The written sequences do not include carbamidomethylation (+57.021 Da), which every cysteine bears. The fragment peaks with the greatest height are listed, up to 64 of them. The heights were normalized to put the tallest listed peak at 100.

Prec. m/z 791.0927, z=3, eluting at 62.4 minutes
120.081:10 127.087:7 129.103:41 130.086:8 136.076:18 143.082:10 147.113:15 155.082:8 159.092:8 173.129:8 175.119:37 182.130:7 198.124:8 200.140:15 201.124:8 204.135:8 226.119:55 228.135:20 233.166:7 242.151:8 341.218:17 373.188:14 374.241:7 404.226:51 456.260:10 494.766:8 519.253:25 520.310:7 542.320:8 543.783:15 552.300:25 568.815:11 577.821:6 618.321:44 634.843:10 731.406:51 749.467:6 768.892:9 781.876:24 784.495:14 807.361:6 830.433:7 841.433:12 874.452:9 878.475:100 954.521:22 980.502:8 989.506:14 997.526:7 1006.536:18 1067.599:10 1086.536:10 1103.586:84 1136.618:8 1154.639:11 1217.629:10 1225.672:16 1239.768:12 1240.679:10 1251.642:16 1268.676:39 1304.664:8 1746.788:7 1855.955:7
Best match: (carb)-WKRPTELLSNPQFIVDGATR, 99%
Modified residues: carbamylation on the N-terminus | Taxon: Homo sapiens | Residues whose order the peaks leave open: W1-T5, G17-T19
Fragment ions:
175.119  y(1)
404.226  y(4)
519.253  y(5)
618.321  y(6)
731.406  y(7)
878.475  y(8)
1006.536  y(9)
1103.586  y(10)
552.300  y(10)++
1217.629  y(11)
1304.664  y(12)
830.433  y(15)++
841.433  b(6)
954.521  b(7)
1067.599  b(8)
1154.639  b(9)
577.821  b(9)++
1268.676  b(10)
634.843  b(10)++
989.506  y(9)-NH3
494.766  y(9)-H2O++
543.783  y(10)-NH3++
1136.618  b(9)-H2O
568.815  b(9)-H2O++
1251.642  b(10)-NH3
1240.679  a(10)
173.129  int(LS-CO)
198.124  int(PQ-CO)
201.124  int(LS)
226.119  int(PQ)
373.188  int(PQF)
120.081  imm F
159.092  imm W

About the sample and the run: This one is from Homo sapiens. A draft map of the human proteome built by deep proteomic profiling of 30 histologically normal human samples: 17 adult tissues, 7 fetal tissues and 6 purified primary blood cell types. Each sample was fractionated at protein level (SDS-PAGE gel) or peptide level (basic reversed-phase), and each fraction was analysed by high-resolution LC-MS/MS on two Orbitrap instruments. Sample details: clinical group: histologically normal; time: adult; material: natural killer cells; extract: basic reversed-phase peptide fractionation; method: basic reversed-phase fractionation, LTQ Orbitrap Elite; fraction: 28. Proteins were proteolysed with trypsin. Fragmentation type: HCD.